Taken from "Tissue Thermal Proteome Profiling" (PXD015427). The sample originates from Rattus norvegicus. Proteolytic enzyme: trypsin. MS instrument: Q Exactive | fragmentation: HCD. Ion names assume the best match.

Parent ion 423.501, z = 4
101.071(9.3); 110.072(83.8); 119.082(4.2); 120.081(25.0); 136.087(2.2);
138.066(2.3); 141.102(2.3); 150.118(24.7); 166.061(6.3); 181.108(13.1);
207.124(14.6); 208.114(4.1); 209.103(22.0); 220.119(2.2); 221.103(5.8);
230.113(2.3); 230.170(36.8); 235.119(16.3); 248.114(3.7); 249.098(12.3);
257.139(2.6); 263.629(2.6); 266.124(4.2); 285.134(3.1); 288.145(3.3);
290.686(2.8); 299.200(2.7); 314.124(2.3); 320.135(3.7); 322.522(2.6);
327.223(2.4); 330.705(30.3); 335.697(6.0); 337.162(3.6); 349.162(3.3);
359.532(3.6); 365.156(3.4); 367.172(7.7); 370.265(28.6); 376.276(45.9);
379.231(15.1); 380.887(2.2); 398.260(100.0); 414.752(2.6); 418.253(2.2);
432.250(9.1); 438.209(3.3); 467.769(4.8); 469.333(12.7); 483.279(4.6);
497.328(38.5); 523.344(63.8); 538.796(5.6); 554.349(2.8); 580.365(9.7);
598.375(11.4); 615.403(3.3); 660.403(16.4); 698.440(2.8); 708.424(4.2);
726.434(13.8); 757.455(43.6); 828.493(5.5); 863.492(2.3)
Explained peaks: Imm-Q = 101.071 | Imm-H = 110.072 | Imm-F = 120.081 | HA-CO internal = 181.108 | PH-CO internal = 207.124 | HA internal = 209.103 | TQ internal = 230.113 | intact tag = 230.170 | PH internal = 235.119 | HF-CO internal = 257.139 | QH internal = 266.124 | HF internal = 285.134 | y6+++ = 322.522 | b1 = 327.223 | y3++ = 330.705 | QHA internal = 337.162 | TQH-H2O internal = 349.162 | TQH internal = 367.172 | a2 = 370.265 | y1 = 376.276 | y4++ = 379.231 | b2 = 398.260 | y5++ = 414.752 | b6++ = 432.250 | TQHA internal = 438.209 | b7++ = 467.769 | a3 = 469.333 | y6++ = 483.279 | b3 = 497.328 | y2 = 523.344 | y7-NH3++ = 538.796 | b4-H2O = 580.365 | b4 = 598.375 | y3 = 660.403 | a5 = 698.440 | b5-H2O = 708.424 | b5 = 726.434 | y4 = 757.455 | y5 = 828.493 | b6 = 863.492
Sequences that fit:
- [+229.1629]-PAVTQHAPHFK[+229.1629] | firm
Molecular formula: C73[13C]8H125N19[15N]2O18
Share of listed intensity explained: 87%
Cleavages seen: 10 of 10
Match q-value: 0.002
Protein match: Thioredoxin-dependent peroxide reductase, mitochondrial (Prdx3, Q9Z0V6)
Position in protein: 64-74
Taxon: Rattus norvegicus
Observed mass: 1689.975 Da
Specificity: one end was not made by the enzyme